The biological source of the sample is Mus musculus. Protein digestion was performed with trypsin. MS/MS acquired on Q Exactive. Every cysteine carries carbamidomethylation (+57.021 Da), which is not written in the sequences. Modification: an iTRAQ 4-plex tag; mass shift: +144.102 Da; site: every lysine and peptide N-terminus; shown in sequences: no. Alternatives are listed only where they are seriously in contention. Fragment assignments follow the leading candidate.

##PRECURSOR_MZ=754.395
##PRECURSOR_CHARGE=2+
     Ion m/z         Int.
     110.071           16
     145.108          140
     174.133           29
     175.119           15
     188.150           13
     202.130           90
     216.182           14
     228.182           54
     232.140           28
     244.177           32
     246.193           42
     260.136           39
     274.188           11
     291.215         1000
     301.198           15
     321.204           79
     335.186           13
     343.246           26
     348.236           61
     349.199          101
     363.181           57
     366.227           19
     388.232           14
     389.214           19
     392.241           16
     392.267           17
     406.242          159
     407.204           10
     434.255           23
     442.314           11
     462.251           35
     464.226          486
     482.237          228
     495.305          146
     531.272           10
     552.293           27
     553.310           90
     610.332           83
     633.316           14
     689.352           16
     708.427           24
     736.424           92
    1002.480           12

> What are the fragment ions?
y1+: 291.215
y2+: 392.267
y3+: 552.293
y4+: 689.352
b1+: 244.177
b2+: 343.246
b3+: 442.314
y1-NH3+: 274.188
y7-CH4SO+: 1002.480
a1+: 216.182
immonium H: 110.071
tag ion: 145.108

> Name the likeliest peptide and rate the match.
VVVTM[Oxidation]EHCTK
Probability correct: 0.99
Lower-ranked matches: none